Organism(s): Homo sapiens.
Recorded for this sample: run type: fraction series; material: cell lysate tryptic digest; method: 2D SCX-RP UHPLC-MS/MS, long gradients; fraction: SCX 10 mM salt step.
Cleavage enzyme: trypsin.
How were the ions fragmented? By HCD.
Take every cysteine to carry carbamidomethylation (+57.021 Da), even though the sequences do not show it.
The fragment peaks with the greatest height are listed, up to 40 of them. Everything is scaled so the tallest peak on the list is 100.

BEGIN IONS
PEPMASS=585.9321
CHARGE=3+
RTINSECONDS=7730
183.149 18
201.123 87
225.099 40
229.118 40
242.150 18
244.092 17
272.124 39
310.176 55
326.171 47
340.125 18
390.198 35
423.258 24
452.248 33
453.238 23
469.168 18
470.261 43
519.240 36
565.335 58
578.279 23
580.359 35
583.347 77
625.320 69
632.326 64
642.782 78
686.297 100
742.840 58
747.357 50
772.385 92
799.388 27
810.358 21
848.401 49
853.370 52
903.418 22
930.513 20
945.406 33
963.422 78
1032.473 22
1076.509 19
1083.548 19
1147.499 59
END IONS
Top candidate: [Carbamyl]-DLISHDEMFSDIYK (secure)
Formula: C77H114N18O27S
Theoretical neutral mass: 1754.7822 Da
Explained intensity: 51%
Bonds covered: 11 of 13
Source protein: Translationally-controlled tumor protein (TPT1, P13693)
Protein positions: 6-19
Order not fixed by the main ion series: S10-D11, Y13-K14
What each peak is:
201.123 internal-IS
225.099 internal-SH
229.118 internal-DI
272.124 b2
310.176 y2
340.125 internal-SHD
423.258 y3
469.168 internal-SHDE
625.320 y5
642.782 y10^2
686.297 y11^2
742.840 y12^2
772.385 y6
799.388 y13^2
853.370 b7
1032.473 y8
1147.499 y9